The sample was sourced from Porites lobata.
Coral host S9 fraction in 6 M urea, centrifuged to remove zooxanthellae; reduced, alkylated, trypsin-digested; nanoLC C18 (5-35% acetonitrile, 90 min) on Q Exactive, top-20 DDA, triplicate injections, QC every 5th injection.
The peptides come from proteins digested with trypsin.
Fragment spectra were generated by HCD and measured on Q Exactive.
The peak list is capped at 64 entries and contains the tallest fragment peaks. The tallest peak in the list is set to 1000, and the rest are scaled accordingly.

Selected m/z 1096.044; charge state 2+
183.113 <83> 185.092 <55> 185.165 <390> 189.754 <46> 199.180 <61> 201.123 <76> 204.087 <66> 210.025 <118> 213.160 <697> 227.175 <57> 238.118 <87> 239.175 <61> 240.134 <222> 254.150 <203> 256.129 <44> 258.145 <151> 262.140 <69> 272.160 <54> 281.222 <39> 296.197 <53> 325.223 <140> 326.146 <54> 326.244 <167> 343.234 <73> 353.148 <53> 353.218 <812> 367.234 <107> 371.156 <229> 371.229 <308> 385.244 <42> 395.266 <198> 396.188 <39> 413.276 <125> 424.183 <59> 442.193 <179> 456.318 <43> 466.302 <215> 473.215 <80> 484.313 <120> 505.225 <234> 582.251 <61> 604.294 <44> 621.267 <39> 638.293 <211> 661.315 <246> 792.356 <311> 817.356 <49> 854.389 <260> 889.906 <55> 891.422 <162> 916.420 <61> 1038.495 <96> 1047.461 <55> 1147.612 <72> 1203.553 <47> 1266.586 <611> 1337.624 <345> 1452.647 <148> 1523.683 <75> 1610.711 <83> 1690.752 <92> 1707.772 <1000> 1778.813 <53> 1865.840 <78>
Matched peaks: y2+ +DK (262.14) | y4+ +NE (505.23) | y5+ +V (604.29) | y6+ +G (661.32) | y7+ +M (792.36) | y8+ +V (891.42) | y9+ +F (1038.50) | y11+ +PM (1266.59) | y12+ +A (1337.62) | y13+ +D (1452.65) | y14+ +A (1523.68) | y15+ +S (1610.71) | y16+ +P (1707.77) | y16++ (854.39) | y17+ +A (1778.81) | y17++ (889.91) | y18+ +S (1865.84) | b2+ +VI (213.16) | b3+ +I (326.24) | b4+ +S (413.28) | b5+ +A (484.31) | y16-NH3+ (1690.75) | b4-H2O+ (395.27) | b5-H2O+ (466.30) | a2+ (185.17) | a5+ (456.32) | int(IS-H2O) (183.11) | int(PS) (185.09) | int(II-CO) (199.18) | int(IS) (201.12) | int(II) (227.18) | int(SAP-H2O) (238.12) | int(ISA-H2O) (254.15) | int(SAP) (256.13) | int(ISA) (272.16) | int(PSAD) (371.16) | int(IISA) (385.24) | int(PSADA) (442.19)
Match: VIISAPSADAPMFVMGVNEDK
ID confidence: 99%
Modified residues: none
Chemical formula: C96H155N23O31S2
Share of listed intensity explained: 70%
Taxon: Porites lobata
Neutral mass: 2190.073 Da
Order taken from the database: V1-I2, P11-M12, N18-E19, D20-K21